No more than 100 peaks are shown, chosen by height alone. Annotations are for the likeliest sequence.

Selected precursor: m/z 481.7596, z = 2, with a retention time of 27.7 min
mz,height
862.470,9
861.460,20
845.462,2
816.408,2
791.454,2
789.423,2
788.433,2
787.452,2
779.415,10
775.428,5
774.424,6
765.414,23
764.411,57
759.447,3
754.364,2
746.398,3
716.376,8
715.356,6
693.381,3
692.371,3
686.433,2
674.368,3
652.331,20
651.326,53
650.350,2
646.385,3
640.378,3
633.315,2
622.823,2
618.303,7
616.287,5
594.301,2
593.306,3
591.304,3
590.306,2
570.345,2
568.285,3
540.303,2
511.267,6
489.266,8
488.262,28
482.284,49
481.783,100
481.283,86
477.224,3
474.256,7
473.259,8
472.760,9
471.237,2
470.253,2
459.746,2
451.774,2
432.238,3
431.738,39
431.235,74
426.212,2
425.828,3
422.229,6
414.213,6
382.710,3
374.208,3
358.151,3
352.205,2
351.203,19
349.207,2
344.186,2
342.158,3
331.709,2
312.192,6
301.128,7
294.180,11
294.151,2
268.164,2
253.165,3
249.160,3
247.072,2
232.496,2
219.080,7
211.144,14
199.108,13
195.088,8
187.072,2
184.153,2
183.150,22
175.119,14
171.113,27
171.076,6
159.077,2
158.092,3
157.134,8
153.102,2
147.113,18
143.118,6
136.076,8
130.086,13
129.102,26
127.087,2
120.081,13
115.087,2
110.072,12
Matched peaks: y1+ 147.113; y2+ 294.180; y3+ 351.203; y4+ 488.262; y5+ 651.326; y6+ 764.411; y6++ 382.710; y7+ 861.460; y7++ 431.235; b2+ 199.108; b3+ 312.192; b7+ 816.408; y1-H2O+ 129.102; y1-NH3+ 130.086; y4-H2O+ 470.253; y4-NH3+ 471.237; b5-H2O+ 594.301; a2+ 171.113; int(PL-CO) 183.150; int(HG) 195.088; int(PL) 211.144; int(YH) 301.128; int(HGF) 342.158; int(YHG) 358.151; int(PLY) 374.208; int(LYH) 414.213; int(PLYH) 511.267; int(PLYHG) 568.285; int(PLYHGF) 715.356; Imm-H 110.072; Imm-F 120.081; Imm-Y 136.076; int(PL-CO) iso1 184.153; y3+ iso1 352.205; y7++ iso1 431.738; y7++ iso2 432.238; y4+ iso1 489.266; y5+ iso1 652.331; y6+ iso1 765.414; y7+ iso1 862.470
Best candidate: TPLYHGFK
Estimated probability: 99%
Lower-ranked matches: none found
Mods: none
Molecular formula: C47H67N11O11
Precursor error: +2.6 ppm
Protein: E3 ubiquitin-protein ligase UBR4 (UBR4, Q5T4S7)
Position in protein: 905-912
Species: Homo sapiens
Observed mass: 961.505 Da

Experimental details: The specimen is from Homo sapiens. MS2 fragmentation method: HCD.